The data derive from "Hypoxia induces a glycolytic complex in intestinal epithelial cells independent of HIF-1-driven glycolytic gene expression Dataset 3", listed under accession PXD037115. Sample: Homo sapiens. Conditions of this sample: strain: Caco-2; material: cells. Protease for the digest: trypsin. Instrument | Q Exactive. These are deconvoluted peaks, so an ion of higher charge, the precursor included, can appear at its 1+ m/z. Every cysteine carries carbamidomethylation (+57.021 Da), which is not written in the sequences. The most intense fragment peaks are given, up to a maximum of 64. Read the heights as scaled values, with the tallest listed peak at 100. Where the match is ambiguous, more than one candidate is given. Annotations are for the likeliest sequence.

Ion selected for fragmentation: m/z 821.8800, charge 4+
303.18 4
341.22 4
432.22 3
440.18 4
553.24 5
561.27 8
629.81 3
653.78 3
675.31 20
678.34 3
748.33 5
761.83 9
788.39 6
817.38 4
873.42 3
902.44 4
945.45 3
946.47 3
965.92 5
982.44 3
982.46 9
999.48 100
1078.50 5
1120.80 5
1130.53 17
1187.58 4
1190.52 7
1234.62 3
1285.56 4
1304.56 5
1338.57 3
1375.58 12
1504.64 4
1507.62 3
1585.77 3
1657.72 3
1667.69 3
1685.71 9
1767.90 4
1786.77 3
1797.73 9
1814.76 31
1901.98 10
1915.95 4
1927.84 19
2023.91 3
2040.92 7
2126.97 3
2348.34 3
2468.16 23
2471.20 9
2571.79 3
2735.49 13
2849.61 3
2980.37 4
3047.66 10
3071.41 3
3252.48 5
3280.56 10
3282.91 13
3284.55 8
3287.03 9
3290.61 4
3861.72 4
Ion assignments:
303.18 y2+
432.22 y3+
561.27 y4+
675.31 y5+
788.39 y6+
902.44 y7+
999.48 y8+
1130.53 y9+
1190.52 b10+
1304.56 b11+
1375.58 b12+
761.83 b13++
1685.71 b14+
1814.76 b15+
1927.84 b16+
2040.92 b17+
982.46 y8-NH3+
873.42 y14-NH3++
946.47 y15-H2O++
1504.64 b13-H2O+
1667.69 b14-H2O+
1797.73 b15-NH3+
2023.91 b17-NH3+
1657.72 a14+
1786.77 a15+
817.38 p-H2O++++
341.22 internal-ILN
440.18 internal-FYE
Peptide call: ADN[Deamidated]NFNKEQQNAFYEILNMPNLNEEQR
Confidence: unlikely, 20%
Also possible: ADNNFN[Deamidated]KEQQNAFYEILNMPNLNEEQR (unlikely, 20%); ADNNFNKEQQ[Deamidated]NAFYEILNMPNLNEEQR (unlikely, 20%); ADNN[Deamidated]FNKEQQNAFYEILNMPNLNEEQR (unlikely, 20%)
Neutral mass: 3283.491 Da